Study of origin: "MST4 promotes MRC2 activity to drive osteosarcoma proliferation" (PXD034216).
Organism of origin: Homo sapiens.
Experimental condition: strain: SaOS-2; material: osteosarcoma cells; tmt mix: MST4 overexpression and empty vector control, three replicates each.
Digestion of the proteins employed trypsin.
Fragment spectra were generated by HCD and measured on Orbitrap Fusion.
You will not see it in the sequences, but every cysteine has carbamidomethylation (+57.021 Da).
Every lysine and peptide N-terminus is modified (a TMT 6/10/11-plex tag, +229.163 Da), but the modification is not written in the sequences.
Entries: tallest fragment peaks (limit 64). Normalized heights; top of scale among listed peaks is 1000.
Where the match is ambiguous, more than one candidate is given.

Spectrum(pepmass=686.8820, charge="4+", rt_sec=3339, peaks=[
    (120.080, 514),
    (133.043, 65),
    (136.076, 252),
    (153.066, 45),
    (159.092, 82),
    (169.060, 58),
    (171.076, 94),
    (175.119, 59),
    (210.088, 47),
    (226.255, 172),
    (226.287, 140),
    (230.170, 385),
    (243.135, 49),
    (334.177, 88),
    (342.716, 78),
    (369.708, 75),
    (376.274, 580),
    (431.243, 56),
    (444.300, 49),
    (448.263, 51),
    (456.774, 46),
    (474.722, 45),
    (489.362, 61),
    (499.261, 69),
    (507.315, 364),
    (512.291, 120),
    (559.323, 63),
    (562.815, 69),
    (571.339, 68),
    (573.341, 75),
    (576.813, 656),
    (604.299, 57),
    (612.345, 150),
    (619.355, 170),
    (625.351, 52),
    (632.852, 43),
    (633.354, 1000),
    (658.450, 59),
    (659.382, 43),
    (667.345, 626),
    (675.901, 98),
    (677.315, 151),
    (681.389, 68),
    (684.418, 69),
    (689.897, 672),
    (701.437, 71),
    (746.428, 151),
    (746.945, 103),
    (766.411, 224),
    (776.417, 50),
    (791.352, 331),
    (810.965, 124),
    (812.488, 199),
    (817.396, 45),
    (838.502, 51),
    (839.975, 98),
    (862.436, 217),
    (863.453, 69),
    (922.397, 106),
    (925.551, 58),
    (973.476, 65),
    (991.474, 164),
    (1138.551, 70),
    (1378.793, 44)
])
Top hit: TLLGSHGQELLIEGTSLVCMK (very high)
PTMs: only the fixed ones | Chemical formula: C114[13C]8H208N28[15N]2O36S2 | Precursor error: -1.1 ppm | Share of listed intensity explained: 54% | Bonds covered: 14 of 20 | Source protein: Lipopolysaccharide-responsive and beige-like anchor protein (LRBA, P50851) | Species: Homo sapiens | Order not shown by the fragments: T1-L2, L3-S5, G14-L17
What each peak is:
ion	m/z
immonium C(cam)	133.04
intact tag	230.17
EL internal	243.14
y3(2+)	334.18
y1	376.27
b2	444.30
b7(2+)	448.26
y2	507.32
b8(2+)	512.29
b9(2+)	576.81
b10(2+)	633.35
y3	667.35
b11-NH3(2+)	681.39
b11(2+)	689.90
b5	701.44
b12(2+)	746.43
y4	766.41
b13(2+)	810.97
b6	838.50
b11	1378.79